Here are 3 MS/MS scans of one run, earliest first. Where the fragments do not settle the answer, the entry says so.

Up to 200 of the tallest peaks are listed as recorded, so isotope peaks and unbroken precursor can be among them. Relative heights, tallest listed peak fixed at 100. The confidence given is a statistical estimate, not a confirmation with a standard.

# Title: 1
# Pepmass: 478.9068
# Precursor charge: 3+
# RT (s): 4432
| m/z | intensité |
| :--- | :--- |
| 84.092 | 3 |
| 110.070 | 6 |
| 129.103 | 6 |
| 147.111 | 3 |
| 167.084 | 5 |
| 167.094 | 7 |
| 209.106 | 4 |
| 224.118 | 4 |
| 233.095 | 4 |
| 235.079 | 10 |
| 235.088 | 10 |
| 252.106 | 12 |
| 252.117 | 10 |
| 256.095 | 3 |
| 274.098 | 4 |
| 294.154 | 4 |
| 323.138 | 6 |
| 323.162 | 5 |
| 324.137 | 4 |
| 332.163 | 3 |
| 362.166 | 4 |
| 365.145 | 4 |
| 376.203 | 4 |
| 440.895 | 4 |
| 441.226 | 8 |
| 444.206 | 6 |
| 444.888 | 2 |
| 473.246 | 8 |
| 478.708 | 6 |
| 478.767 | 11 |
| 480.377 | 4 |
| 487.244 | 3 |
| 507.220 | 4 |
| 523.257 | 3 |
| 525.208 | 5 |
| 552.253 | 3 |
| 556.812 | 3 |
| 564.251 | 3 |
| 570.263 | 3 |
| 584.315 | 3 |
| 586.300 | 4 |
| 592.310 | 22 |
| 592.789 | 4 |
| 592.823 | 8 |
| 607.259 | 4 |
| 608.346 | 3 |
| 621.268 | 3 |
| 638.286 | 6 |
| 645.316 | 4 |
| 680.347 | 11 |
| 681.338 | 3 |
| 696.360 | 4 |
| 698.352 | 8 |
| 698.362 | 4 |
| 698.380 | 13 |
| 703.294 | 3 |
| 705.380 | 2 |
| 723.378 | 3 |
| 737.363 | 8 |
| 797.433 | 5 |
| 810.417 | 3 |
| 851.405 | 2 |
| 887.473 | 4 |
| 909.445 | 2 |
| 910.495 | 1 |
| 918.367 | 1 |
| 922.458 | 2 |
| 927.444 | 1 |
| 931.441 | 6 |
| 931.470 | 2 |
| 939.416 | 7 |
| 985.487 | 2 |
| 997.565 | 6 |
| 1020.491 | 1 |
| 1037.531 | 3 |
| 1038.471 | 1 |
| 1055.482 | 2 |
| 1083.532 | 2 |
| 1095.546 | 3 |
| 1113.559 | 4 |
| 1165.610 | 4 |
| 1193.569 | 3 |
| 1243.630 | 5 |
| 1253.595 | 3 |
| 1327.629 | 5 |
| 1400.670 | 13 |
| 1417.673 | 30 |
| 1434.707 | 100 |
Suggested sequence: NHADSLVH[Carbamidomethyl]QTQK, 90%
Share of listed intensity explained: 44%
From protein: Chaperone protein DnaK (dnaK, A0ABD6QWC7)
Matched peaks:
- precursor, 1434.707
- y10++, 592.310
- b2, 252.106
- y5-H2O, 680.347
- b2-NH3, 235.079
- b7, 737.363
- immonium H, 110.070
- b8, 931.441
- y1-H2O, 129.103
- b6, 638.286
- y8, 997.565
- b5, 525.208
- y6, 797.433
- y5, 698.362
- a2, 224.118
- y11+++, 440.895
- y10-H2O, 1165.610
- b6-NH3, 621.268
- y5-NH3, 681.338
- y1, 147.111
- y9-NH3, 1095.546
- y4-NH3, 487.244
- int(H[Carbamidomethyl]QTQ), 552.253
- y7, 910.495

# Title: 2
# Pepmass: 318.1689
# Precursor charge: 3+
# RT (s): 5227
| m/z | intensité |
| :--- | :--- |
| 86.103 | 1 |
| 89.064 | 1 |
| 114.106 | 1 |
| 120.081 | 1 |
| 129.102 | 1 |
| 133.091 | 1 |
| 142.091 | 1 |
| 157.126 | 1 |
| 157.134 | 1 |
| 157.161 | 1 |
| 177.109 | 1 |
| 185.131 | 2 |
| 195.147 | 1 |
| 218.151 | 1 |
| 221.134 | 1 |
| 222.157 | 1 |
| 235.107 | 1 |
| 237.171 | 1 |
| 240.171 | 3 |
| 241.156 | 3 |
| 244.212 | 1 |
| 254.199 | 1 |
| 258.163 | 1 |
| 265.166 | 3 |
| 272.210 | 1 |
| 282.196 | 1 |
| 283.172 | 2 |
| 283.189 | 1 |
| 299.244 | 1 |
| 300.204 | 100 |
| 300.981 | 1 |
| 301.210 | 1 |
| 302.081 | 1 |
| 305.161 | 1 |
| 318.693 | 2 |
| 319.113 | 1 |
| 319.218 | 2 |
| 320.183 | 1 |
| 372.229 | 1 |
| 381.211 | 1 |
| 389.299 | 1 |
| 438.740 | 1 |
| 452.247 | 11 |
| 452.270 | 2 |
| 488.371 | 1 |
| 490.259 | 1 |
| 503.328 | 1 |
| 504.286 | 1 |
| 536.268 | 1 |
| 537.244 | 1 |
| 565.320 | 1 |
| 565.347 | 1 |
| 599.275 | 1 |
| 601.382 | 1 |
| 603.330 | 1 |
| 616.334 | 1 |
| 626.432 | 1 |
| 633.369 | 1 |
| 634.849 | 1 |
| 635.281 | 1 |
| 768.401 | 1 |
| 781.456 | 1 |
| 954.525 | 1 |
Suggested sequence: no confident match

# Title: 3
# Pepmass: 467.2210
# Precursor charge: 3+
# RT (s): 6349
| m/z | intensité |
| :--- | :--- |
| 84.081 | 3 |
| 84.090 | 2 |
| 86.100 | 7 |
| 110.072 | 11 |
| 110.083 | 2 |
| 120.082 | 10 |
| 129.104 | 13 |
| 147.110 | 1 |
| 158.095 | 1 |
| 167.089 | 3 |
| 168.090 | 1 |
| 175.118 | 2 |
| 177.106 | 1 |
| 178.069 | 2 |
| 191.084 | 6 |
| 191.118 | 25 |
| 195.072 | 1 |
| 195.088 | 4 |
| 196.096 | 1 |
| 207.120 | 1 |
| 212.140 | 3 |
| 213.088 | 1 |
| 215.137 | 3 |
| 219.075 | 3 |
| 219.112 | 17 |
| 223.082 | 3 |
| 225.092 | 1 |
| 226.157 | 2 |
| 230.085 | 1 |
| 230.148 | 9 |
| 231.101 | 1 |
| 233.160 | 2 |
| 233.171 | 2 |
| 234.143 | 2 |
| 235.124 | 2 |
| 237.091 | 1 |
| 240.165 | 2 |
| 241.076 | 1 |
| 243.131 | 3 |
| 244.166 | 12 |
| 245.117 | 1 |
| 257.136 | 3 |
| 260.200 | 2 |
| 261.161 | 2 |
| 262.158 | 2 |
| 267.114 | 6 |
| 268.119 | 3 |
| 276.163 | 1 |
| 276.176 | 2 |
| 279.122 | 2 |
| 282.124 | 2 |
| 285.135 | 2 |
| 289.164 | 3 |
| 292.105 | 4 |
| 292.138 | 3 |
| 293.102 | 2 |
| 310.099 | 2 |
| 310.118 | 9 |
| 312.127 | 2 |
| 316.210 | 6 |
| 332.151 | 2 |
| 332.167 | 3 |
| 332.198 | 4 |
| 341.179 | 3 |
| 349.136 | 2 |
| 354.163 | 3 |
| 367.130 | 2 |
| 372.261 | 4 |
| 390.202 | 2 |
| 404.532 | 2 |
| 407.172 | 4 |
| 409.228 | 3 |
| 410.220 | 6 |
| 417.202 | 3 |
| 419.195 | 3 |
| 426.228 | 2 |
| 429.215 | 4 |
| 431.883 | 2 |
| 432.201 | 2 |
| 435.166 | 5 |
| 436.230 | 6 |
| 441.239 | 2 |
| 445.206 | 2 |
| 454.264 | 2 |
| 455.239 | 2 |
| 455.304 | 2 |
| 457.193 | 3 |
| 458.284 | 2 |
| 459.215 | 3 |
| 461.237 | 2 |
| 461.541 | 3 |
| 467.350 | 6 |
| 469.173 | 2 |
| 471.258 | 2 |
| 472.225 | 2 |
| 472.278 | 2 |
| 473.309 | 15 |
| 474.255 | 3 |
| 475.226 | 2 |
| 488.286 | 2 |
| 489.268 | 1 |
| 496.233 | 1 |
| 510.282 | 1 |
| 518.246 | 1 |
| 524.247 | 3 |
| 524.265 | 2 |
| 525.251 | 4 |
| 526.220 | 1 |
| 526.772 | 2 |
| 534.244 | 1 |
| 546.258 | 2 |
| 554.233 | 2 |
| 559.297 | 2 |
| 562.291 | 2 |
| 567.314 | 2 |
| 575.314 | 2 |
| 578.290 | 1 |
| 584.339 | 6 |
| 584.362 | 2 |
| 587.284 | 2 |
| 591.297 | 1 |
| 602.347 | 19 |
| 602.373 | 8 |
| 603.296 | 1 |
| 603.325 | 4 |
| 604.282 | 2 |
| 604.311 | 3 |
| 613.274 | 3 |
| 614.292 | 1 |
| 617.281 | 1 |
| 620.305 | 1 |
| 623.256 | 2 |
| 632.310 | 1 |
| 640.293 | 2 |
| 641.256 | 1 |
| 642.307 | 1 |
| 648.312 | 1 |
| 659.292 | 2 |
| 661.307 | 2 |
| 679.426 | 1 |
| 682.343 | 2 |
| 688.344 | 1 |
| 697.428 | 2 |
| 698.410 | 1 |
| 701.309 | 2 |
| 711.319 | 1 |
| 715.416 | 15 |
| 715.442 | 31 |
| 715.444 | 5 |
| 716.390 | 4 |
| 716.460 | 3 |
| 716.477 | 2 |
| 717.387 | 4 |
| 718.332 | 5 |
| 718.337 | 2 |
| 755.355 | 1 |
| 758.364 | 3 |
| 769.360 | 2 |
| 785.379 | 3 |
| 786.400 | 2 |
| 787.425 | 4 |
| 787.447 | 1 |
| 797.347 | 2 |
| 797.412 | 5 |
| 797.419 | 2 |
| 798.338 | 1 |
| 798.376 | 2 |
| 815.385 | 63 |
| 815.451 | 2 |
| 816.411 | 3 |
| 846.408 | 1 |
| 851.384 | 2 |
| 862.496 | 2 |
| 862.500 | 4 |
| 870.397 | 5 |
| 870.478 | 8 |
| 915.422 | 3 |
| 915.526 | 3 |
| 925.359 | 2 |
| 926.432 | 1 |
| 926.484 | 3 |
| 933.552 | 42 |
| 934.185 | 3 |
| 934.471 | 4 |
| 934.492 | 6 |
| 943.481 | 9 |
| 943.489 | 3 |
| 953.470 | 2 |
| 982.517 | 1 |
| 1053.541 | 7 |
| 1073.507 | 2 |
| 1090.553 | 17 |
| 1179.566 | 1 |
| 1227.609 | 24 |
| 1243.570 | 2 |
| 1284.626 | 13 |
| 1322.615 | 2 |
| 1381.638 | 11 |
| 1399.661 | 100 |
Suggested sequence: DGHFKPH[Carbamidomethyl]DFSR, 75%
Matched peaks:
- precursor, 1399.661
- y6, 815.385
- y9, 1227.609
- y8, 1090.553
- y10, 1284.626
- immonium H, 110.072
- immonium F, 120.082
- y7, 943.481
- b3, 310.118
- y5, 718.332
- b3-H2O, 292.105
- int(PH[Carbamidomethyl]D), 407.172
- y3, 409.228
- precursor-NH3+++, 461.541
- b10++, 613.274
- b4, 457.193
- immonium K-NH3, 84.081
- y4, 524.247
- a3, 282.124
- y1, 175.118
- y8-NH3, 1073.507
- b6, 682.343
- b10-H2O++, 604.282
- y5-NH3, 701.309
- int(HFKP), 510.282
- y1-NH3, 158.095
- b8++, 496.233

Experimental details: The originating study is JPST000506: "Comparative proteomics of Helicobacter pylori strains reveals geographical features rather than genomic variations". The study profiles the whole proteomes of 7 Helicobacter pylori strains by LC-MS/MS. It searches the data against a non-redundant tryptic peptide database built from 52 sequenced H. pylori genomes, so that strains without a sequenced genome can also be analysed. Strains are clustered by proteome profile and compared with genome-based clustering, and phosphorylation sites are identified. Recorded for this sample: organism: Helicobacter pylori. Digestion of the proteins employed trypsin.